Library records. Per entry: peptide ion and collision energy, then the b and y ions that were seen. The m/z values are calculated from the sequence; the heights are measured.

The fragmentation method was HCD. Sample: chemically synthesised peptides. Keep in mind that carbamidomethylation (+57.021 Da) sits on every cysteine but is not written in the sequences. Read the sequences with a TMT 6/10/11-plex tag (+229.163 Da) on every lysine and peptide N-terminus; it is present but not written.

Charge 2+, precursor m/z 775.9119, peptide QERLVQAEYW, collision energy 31
205.097[15.0] <y1>,358.229[3.0] <b1>,368.160[20.0] <y2>,428.266[5.0] <b5^2>,487.271[4.0] <b2>,492.295[16.0] <b6^2>,527.814[16.0] <b7^2>,592.335[100.0] <b8^2>,
643.372[5.0] <b3>,673.867[54.0] <b9^2>,756.457[2.0] <b4>,855.525[6.0] <b5>,983.584[7.0] <b6>,1054.621[8.0] <b7>,1064.552[6.0] <y8>,1183.663[43.0] <b8>,
1193.595[6.0] <y9>,1346.727[10.0] <b9>

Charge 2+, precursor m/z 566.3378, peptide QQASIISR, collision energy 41
175.119[100.0] <y1>,262.151[17.0] <y2>,358.229[33.0] <b1>,375.235[3.0] <y3>,486.287[28.0] <b2>,488.319[7.0] <y4>,557.324[47.0] <b3>,575.351[10.0] <y5>,
644.357[93.0] <b4>,646.388[17.0] <y6>,757.441[55.0] <b5>,774.447[28.0] <y7>,870.525[15.0] <b6>

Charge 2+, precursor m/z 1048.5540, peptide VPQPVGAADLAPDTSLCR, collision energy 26
175.119[3.0] <y1>,329.239[100.0] <b1>,335.150[1.0] <y2>,426.291[2.0] <b2>,554.350[17.0] <b3>,636.313[29.0] <y5>,750.471[7.0] <b5>,771.883[12.0] <y15^2>,
835.912[2.0] <y16^2>,848.393[13.0] <y7>,878.530[2.0] <b7>,884.438[44.0] <y17^2>,919.430[6.0] <y8>,949.567[2.0] <b8>,1032.514[20.0] <y9>,1064.594[14.0] <b9>,
1147.541[3.0] <y10>,1177.678[3.0] <b10>,1218.578[2.0] <y11>,1248.715[6.0] <b11>,1289.615[1.0] <y12>,1346.637[5.0] <y13>,1460.795[5.0] <b13>,1542.758[5.0] <y15>,
1767.869[11.0] <y17>

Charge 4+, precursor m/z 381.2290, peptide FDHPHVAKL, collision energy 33
132.102[24.0] <y1>,288.484[9.0] <b5^3>,315.166[18.0] <b3^2>,363.692[6.0] <b4^2>,377.239[9.0] <b1>,398.766[6.0] <y5^2>,432.222[88.0] <b5^2>,464.271[5.0] <b8^3>,
481.756[12.0] <b6^2>,489.360[75.0] <y2>,492.266[100.0] <b2>,517.274[5.0] <b7^2>,560.397[35.0] <y3>,629.324[86.0] <b3>,659.465[9.0] <y4>,726.377[3.0] <b4>

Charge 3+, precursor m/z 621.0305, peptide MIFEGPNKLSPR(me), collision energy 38
189.135[5.0] <y1>,286.187[3.0] <y2>,361.211[11.0] <b1>,373.219[2.0] <y3>,474.295[8.0] <b2>,486.303[2.0] <y4>,527.832[2.0] <y7^2>,556.343[12.0] <y8^2>,
620.864[4.0] <y9^2>,621.363[100.0] <b3>,688.394[5.0] <b8^2>,694.398[5.0] <y10^2>,744.936[2.0] <b9^2>,750.406[6.0] <b4>,750.940[5.0] <y11^2>,788.452[4.0] <b10^2>,
807.427[3.0] <b5>,1111.678[1.0] <y8>

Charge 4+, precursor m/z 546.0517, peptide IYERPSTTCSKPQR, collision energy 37
175.119[36.4] <y1>,343.254[18.2] <b1>,396.234[54.5] <b4^2>,400.230[18.2] <y3>,464.249[9.1] <y10^3>,502.779[9.1] <y6^2>,506.318[27.3] <b2>,516.282[18.2] <y11^3>,
538.801[18.2] <b7^2>,553.303[18.2] <y7^2>,594.659[63.6] <b11^3>,603.827[27.3] <y8^2>,613.651[18.2] <y13^3>,635.360[27.3] <b3>,647.343[27.3] <y9^2>,669.340[18.2] <b9^2>,
669.696[45.5] <b13^3>,695.869[100.0] <y10^2>